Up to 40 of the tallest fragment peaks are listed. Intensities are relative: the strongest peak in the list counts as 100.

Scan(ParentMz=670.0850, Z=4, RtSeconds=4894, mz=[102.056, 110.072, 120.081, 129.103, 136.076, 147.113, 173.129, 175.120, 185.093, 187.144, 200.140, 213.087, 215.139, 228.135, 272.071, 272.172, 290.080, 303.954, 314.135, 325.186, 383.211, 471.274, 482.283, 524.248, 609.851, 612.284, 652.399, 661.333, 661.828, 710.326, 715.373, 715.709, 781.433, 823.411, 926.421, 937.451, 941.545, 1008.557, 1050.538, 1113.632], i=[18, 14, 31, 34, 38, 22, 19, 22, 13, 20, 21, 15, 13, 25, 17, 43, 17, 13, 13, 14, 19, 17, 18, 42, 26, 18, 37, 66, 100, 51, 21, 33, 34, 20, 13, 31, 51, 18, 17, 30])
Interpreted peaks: 102.056 [a(1)]; 110.072 [H immonium]; 175.120 [y(1)]; 213.087 [b(2)-H2O]; 314.135 [b(3)-H2O]; 325.186 [int. PLN]; 383.211 [y(3)]; 482.283 [y(4)]; 609.851 [y(11) 2+]; 715.373 [y(19) 3+]; 715.709 [y(19) 3+ iso1]; 781.433 [y(7)]; 1008.557 [y(9)]
Peptide candidates:
- ETTSDPSRTPEEEPLNLEGLVAHR	90%
Mods: none
Mass error: +4.4 ppm
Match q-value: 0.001
Taxon: Mus musculus
Precursor neutral mass: 2676.311 Da
Residues the ladder does not order: E1-D5, P6-E13, P14-L15, N16-L17, E18-L20, A22-H23

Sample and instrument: Organism of origin: Mus musculus. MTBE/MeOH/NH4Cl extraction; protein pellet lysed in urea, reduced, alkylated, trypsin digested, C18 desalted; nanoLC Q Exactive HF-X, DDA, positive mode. Sample conditions: genotype: wild type; health: healthy. The sample was digested using trypsin. Spectra were recorded on Q Exactive HF-X using HCD fragmentation.